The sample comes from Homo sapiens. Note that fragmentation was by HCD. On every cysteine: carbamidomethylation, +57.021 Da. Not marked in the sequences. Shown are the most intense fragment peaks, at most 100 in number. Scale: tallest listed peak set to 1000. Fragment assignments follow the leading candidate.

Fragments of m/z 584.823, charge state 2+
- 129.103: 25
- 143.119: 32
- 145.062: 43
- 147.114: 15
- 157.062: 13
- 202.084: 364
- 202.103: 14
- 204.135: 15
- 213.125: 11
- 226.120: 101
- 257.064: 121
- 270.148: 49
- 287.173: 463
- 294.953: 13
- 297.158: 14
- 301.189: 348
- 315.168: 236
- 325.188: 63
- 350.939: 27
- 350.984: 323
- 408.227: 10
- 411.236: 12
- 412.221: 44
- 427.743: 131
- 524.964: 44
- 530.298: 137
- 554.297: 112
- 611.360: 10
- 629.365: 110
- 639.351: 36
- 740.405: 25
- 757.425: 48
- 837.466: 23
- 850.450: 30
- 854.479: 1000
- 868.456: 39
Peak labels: {"854.48": "y8", "287.17": "a4", "202.08": "b3", "301.19": "y3", "315.17": "b4", "530.30": "y5", "427.74": "y8++", "554.30": "int. PQVTQ", "629.37": "y6", "226.12": "int. PQ", "325.19": "int. PQV", "757.43": "y7", "412.22": "b5", "145.06": "b2", "868.46": "b9", "639.35": "b7", "850.45": "b9-H2O", "740.41": "b8", "129.10": "y1-H2O", "147.11": "y1", "204.14": "y2", "297.16": "b4-H2O", "411.24": "y4-H2O", "611.36": "y6-H2O"}
Interpretation: SGGLPQVTQPGK
Probability correct: 99%
Elemental formula: C50H85N15O17 | Theoretical neutral mass: 1167.6248 Da | Explained intensity: 83% | Backbone bonds with an ion: 10 of 11 | From protein: Protein NDRG4 (NDRG4, Q9ULP0) | Measured neutral mass: 1167.631 Da | Residues the ladder does not order: S1-G2